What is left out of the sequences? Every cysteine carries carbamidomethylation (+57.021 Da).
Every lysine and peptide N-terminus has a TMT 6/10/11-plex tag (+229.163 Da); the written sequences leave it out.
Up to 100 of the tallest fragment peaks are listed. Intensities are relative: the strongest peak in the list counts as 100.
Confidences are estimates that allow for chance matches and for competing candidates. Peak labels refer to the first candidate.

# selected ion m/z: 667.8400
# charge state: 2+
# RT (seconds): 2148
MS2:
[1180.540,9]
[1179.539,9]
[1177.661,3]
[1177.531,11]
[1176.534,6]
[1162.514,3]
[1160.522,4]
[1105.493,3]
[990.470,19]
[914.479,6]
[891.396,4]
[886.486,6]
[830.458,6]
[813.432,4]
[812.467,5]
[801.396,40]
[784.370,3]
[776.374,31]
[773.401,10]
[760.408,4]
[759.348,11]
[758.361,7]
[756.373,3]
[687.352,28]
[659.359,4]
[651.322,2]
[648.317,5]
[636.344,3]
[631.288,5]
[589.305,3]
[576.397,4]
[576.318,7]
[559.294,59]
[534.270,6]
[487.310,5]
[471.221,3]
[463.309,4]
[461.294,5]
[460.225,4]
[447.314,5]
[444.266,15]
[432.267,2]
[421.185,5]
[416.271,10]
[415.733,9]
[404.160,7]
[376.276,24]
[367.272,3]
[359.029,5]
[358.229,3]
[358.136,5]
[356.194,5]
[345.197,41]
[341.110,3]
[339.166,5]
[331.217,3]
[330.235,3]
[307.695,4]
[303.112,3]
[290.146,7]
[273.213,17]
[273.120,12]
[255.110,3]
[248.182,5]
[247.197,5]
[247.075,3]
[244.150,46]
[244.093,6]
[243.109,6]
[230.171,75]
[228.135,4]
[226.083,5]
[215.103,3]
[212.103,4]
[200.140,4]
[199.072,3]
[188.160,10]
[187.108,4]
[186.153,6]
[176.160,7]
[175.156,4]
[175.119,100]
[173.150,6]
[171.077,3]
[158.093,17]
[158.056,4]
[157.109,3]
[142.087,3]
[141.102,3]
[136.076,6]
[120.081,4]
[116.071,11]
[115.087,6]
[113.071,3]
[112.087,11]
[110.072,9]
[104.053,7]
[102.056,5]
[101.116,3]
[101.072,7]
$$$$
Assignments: 175.119: y1; 230.171: cleaved tag; 559.294: b3; 345.197: b1; 801.396: b5; 776.374: y6; 687.352: b4; 990.470: y8; 158.093: y1-NH3; 444.266: b2; 273.120: y2-NH3; 112.087: imm R-NH3; 759.348: y6-NH3; 773.401: a5; 416.271: a2; 104.053: imm M; 101.072: imm Q; 758.361: y6-H2O; 404.160: y3-NH3; 290.146: y2; 243.109: int. QN; 914.479: b6; 244.093: int. DQ; 886.486: a6; 534.270: y4; 358.136: int. DQN; 648.317: y5; 356.194: int. QNL; 421.185: y3; 631.288: y5-NH3; 200.140: int. NL-CO; 891.396: y7; 228.135: int. NL; 187.108: int. VD-CO; 659.359: a4; 157.109: y1-H2O; 784.370: b5-NH3; 247.075: int. MD; 215.103: int. VD; 471.221: int. DQNL
ID: DVDQNLMDR
ID confidence: 90%
Mods: only the fixed ones
Precursor error: +11.6 ppm
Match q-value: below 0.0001
Protein match: Laminin subunit gamma-1 (Lamc1, P02468)
Protein positions: 1092-1100
Protein's organism: Mus musculus
Neutral mass: 1333.665 Da

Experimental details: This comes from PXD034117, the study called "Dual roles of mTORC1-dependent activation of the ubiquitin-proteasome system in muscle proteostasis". The sample was prepared from Mus musculus. Conditions of this sample: material: skeletal muscle. Proteins were digested with trypsin. Note that the instrument was Q Exactive HF.